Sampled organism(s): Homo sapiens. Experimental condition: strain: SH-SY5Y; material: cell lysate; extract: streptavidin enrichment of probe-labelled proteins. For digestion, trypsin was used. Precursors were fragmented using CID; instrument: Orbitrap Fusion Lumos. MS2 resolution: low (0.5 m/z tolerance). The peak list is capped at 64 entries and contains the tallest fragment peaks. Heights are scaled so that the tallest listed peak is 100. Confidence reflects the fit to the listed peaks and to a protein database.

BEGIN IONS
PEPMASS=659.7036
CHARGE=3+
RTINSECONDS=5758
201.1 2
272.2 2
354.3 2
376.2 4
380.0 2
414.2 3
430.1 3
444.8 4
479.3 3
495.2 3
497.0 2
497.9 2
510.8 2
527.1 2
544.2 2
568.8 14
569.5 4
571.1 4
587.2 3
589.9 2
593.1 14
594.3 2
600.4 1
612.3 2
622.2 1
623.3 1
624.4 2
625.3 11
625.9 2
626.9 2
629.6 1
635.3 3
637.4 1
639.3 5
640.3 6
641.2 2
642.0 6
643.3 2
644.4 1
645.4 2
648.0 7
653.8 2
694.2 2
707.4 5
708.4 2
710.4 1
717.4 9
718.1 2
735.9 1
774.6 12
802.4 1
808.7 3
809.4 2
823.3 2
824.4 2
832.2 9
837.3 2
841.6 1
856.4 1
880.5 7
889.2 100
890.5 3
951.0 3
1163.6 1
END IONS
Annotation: b(2) = 201.1, b(4) = 430.1, y(5)++ = 444.8, y(7)++ = 568.8, y(13)+++ = 593.1, y(8)++ = 625.3, b(6)-H2O = 639.3, b(6)-NH3 = 640.3, b(6)-NH3 iso1 = 641.2, precursor-H2O+++ = 653.8, y(10)++ = 717.4, y(11)++ = 774.6, b(8)-NH3 = 824.4, y(12)++ = 832.2, y(13)++ = 889.2
Proposed sequence: SINDNIAIFTEVQK(tmt)R, 99%
Modified residues: a TMT 6/10/11-plex tag on K14
Chemical formula: C84[13C]4H146N23[15N]O27
Intensity explained: 63%
Protein match: Cytoskeleton-associated protein 4 (CKAP4, Q07065)
Protein's organism: Homo sapiens